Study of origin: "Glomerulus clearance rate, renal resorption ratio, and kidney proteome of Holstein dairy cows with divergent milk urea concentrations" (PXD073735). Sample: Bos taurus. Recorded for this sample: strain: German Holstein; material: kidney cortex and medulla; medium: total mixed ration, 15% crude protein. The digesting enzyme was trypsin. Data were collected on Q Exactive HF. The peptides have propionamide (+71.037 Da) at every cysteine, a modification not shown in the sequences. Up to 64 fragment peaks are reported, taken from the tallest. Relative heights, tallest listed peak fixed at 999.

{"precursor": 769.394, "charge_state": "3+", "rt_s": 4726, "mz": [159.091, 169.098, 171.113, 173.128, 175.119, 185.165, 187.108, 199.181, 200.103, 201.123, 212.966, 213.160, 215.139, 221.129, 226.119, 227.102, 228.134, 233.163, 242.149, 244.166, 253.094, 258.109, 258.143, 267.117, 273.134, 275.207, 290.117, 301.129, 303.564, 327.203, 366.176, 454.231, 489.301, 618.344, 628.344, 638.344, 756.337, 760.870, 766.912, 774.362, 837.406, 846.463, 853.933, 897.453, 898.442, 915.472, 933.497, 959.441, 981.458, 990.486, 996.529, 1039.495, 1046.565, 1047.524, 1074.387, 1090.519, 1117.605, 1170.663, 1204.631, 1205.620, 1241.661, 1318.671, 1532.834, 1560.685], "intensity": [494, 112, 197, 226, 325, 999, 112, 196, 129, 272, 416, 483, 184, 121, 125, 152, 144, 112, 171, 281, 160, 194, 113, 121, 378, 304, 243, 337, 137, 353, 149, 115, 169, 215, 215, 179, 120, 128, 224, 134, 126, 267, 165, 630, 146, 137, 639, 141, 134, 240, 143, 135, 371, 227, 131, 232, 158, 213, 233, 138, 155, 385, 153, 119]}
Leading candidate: LVNWSCTLNSAISDIEVDKK
Match confidence: 0.99
Chemical formula: C100H164N26O34S
Share of listed intensity explained: 60%
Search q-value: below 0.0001
Protein: Valine--tRNA ligase (VARS1, E1BLV6)
Location: 475-494
Species: Bos taurus
Order taken from the database: L1-V2, T7-L8, D14-I15, V17-D18
Assignments:
immonium W 159.091
internal IS-28 173.128
a2 185.165
y3-17^2 187.108
internal IS 201.123
b2 213.160
internal TL 215.139
internal LN 228.134
internal NW-28 273.134
y2 275.207
internal NW 301.129
b3 327.203
y4 489.301
y5 618.344
b6-18 756.337
y14^2 766.912
b6 774.362
y7 846.463
y15^2 853.933
y16^2 897.453
y8-18 915.472
y8 933.497
y17^2 990.486
y9 1046.565
y18^2 1047.524
y10 1117.605
y11 1204.631
y12 1318.671
y14 1532.834